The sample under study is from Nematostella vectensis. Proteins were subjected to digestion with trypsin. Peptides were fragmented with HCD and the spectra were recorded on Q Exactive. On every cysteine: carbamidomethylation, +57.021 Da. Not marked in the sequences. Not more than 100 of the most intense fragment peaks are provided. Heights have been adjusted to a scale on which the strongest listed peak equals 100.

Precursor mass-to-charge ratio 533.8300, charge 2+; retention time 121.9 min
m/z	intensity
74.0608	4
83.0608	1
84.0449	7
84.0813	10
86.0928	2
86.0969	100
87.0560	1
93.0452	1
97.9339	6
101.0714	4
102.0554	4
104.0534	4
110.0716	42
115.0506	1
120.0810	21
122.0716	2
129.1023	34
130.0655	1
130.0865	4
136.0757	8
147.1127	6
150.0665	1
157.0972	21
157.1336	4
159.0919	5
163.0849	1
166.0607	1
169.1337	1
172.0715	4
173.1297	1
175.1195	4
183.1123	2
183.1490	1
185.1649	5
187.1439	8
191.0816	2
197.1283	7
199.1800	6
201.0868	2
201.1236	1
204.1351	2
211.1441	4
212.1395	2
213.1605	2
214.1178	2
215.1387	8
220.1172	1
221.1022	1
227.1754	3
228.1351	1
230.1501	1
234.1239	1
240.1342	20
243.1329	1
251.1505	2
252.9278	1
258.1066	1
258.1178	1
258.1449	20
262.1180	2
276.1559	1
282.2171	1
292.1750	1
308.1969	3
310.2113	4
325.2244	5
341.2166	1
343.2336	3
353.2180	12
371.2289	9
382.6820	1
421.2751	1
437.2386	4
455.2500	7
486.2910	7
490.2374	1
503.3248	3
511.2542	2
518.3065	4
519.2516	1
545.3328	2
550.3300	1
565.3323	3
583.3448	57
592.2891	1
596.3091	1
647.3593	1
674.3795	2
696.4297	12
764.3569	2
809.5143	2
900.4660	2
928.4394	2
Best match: (carb)-LTILPPIEK, 60%; (carb)-ITIIPPLEK, 25%
Observed mass: 1065.645 Da
Interpreted peaks (best match):
74.0608 imm. T
84.0449 imm. E-H2O
84.0813 imm. K-NH3
86.0969 imm. L/I
102.0554 imm. E
129.1023 a1
130.0865 y1-NH3
147.1127 y1
157.0972 b1
183.1490 int LP-CO
187.1439 int TI-CO
197.1283 int TI-H2O
199.1800 int IL-CO
211.1441 int LP
215.1387 int TI
227.1754 int IL
230.1501 a2
240.1342 b2-H2O
243.1329 int IE
258.1449 b2
276.1559 y2
292.1750 y5^2
308.1969 int LPP
343.2336 a3
353.2180 b3-H2O
371.2289 b3
437.2386 int PPIE
486.2910 y4
565.3323 y5-H2O
583.3448 y5
696.4297 y6
809.5143 y7